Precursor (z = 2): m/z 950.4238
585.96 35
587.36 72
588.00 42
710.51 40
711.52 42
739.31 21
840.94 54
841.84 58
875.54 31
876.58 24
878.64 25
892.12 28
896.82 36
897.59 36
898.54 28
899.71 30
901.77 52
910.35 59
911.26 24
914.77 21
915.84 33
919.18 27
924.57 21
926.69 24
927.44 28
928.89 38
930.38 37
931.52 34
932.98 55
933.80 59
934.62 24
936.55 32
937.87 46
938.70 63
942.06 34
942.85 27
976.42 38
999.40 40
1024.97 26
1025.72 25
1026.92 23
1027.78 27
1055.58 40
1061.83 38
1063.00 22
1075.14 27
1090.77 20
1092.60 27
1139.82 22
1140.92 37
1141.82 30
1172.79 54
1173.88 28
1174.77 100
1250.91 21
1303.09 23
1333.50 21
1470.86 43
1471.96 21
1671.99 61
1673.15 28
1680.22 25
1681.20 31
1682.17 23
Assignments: 710.51: y6, 896.82: y8 +SV, 1140.92: y10 +DE, 1470.86: y13 +SNE, 875.54: b8, 878.64: y8-H2O, 1172.79: b11-H2O, 1141.82: y10 M+1, 1173.88: b11-H2O M+1, 1471.96: y13 M+1
Proposed peptide: TKAESNEDESVGAFMER
Est. probability: 0.90
Lower-ranked matches: none close
Monoisotopic mass: 1898.8316 Da
Explained intensity: 15%
Backbone bonds with an ion: 5 of 16
Measured neutral mass: 1898.833 Da
Residues the ladder does not order: T1-E4, S5-E7, S10-V11, G12-R17

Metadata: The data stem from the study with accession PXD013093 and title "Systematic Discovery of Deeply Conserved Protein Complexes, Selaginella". The sample comes from Selaginella moellendorffii. Sample conditions: run type: fraction series; material: green tissue; extract: native protein extract, size exclusion chromatography; fraction: SEC fraction 26. The protease used was trypsin. Spectrometer: Orbitrap Fusion Lumos. Expect fragment mass errors of up to 0.5 m/z.